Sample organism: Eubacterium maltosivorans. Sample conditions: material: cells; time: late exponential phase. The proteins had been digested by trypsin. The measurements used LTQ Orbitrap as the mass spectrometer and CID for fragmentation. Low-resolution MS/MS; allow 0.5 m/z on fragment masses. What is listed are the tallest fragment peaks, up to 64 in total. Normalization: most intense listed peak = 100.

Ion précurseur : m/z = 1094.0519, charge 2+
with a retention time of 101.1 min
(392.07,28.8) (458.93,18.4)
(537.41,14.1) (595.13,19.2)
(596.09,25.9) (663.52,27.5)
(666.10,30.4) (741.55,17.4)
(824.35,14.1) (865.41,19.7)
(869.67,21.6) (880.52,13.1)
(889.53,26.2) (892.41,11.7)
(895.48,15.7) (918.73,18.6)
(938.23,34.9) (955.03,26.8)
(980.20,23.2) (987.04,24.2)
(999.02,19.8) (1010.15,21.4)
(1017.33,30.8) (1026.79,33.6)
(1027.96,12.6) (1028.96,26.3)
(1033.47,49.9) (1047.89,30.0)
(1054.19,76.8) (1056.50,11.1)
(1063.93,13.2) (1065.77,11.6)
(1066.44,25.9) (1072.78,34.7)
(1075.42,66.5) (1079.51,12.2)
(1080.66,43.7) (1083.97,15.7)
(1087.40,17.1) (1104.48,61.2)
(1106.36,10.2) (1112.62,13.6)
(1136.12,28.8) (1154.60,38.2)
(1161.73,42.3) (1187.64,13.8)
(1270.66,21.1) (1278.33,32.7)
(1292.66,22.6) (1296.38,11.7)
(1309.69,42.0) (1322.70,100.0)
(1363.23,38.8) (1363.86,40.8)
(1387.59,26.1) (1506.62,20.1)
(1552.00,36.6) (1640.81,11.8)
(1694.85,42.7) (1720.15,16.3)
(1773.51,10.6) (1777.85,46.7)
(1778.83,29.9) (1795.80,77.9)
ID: EVGKPALEAMAGPAPSSTTPYI (near certain)
PTMs: none; Molecular formula: C97H155N23O32S; Error: -1.7 ppm; Cleavages seen: 9 of 21; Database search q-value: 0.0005; From protein: Propanediol utilization microcompartment protein PduB (CPZ25_010725, A0A4P9C8C6); Organism: Eubacterium maltosivorans; Order taken from the database: E1-V2, G3-E8, A11-G12, P13-A14, P15-S16, S17-T18, P20-I22
Peaks accounted for: y3 = 392.07 | y8 = 865.41 | y10 = 1033.47 | y12 = 1161.73 | y13 = 1292.66 | y14 = 1363.86 | y20 2+ = 980.20 | b8 = 824.35 | b9 = 895.48 | b10 = 1026.79 | b12 = 1154.60 | b14 = 1322.70 | b16 = 1506.62 | b18 = 1694.85 | b19 = 1795.80 | b11-H2O = 1079.51 | b19-H2O = 1777.85 | b10 isotope = 1027.96